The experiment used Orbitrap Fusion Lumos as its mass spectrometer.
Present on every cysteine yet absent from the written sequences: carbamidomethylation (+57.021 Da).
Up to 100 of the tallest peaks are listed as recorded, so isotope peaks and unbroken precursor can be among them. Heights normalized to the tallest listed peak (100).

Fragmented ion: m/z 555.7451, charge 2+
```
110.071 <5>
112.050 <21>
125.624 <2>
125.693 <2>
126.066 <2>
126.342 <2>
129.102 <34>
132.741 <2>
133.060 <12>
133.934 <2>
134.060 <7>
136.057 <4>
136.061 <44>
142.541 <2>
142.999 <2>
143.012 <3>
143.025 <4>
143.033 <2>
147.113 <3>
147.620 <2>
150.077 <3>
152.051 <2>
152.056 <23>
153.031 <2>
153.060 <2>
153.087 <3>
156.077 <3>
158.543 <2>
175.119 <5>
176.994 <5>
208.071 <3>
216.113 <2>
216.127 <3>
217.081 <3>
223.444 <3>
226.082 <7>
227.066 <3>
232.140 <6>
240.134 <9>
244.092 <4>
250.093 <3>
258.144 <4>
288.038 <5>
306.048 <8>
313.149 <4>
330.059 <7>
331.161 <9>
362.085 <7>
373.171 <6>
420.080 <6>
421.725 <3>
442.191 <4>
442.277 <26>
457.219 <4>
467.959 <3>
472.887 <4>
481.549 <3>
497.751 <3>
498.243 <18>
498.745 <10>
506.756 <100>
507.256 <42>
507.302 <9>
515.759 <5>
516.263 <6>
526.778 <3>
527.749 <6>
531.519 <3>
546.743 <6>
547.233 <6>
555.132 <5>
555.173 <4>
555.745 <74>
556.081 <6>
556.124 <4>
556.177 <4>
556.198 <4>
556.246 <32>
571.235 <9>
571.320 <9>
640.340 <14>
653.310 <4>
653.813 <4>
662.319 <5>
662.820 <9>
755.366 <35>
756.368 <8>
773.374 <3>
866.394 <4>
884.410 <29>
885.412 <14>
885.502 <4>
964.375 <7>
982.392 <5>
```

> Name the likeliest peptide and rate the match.
KEDS[Phospho]EPLGR
How sure: 99%

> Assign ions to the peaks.
506.76 precursor-H3PO4²⁺ | 555.75 precursor²⁺ | 507.26 precursor-H3PO4²⁺ iso1 | 755.37 y7-H3PO4 | 884.41 y8-H3PO4 | 442.28 y4 | 885.41 y8-H3PO4 iso1 | 640.34 y6-H3PO4 | 571.24 b5-H3PO4 | 240.13 b2-H2O | 571.32 y5 | 756.37 y7-H3PO4 iso1 | 964.38 y8-H2O | 546.74 precursor-H2O²⁺ | 547.23 precursor-NH3²⁺ | 373.17 b3 | 232.14 y2 | 175.12 y1 | 982.39 y8 | 442.19 b4-H3PO4 | 258.14 b2

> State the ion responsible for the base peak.
The peak at m/z 506.756 comes from precursor-H3PO4²⁺, that is, the whole peptide after loss of phosphoric acid.